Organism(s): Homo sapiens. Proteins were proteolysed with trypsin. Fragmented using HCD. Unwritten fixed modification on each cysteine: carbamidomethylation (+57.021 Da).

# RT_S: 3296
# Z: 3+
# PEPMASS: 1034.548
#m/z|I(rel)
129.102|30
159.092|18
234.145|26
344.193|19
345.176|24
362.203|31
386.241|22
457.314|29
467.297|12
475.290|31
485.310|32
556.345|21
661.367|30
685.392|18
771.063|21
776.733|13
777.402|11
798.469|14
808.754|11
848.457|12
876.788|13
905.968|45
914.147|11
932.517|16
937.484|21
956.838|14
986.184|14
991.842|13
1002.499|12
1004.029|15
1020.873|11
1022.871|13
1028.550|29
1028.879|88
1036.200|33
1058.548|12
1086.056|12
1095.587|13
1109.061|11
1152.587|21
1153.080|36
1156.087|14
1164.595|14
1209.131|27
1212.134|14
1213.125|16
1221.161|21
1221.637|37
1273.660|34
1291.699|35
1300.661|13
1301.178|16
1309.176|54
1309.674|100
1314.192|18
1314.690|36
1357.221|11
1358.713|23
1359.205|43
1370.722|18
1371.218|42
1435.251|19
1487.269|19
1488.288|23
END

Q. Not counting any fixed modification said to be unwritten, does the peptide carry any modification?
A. None to report.

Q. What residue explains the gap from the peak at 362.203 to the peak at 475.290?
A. The distance between the peaks is 113.087, which fits the residue mass of leucine or isoleucine (L/I), 113.084.

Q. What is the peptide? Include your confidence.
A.
1. KGSLVAELSTIESSHRDPVYGTIWLQSK 99%

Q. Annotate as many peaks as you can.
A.
1309.67	y23^2+ 13C
1028.88	prec-NH3^3+
1309.18	y23^2+
905.97	b17^2+
1359.21	y24^2+ 13C
1371.22	b25^2+ 13C
1314.69	b24^2+ 13C
1153.08	y20^2+ 13C
1291.70	y11
1273.66	y22^2+
485.31	b5
362.20	y3
475.29	y4
129.10	y1-H2O
661.37	y5
1028.55	prec-H2O^3+
457.31	a5
1209.13	y21^2+
234.15	y2
345.18	y3-NH3
1358.71	y24^2+
386.24	b4
1152.59	y20^2+
937.48	y16^2+
556.35	b6
344.19	y3-H2O
1487.27	y27^2+
1370.72	b25^2+
1314.19	b24^2+
685.39	b7
159.09	immonium W
932.52	y8
1004.03	b19^2+
798.47	b8
1212.13	b23-H2O^2+
1164.60	b22^2+
1156.09	b22-NH3^2+
1300.66	y23-NH3^2+
1095.59	y9
1058.55	y18^2+
848.46	b16^2+
467.30	b5-H2O
1109.06	y19^2+

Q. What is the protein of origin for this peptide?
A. Dynein axonemal intermediate chain 2 (DNAI2, Q9GZS0), residues 248 to 275.

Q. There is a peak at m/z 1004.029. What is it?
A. m/z: 1004.029 | Ion: b19^2+ | Description: the first 19 residues (KGSLVAELSTIESSHRDPV), charge 2+

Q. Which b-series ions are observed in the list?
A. b4, b5, b6, b7, b8, b16, b17, b19, b22, b24 and b25.

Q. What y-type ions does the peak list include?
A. y2, y3, y4, y5, y8, y9, y11, y16, y18, y19, y20, y21, y22, y23, y24 and y27.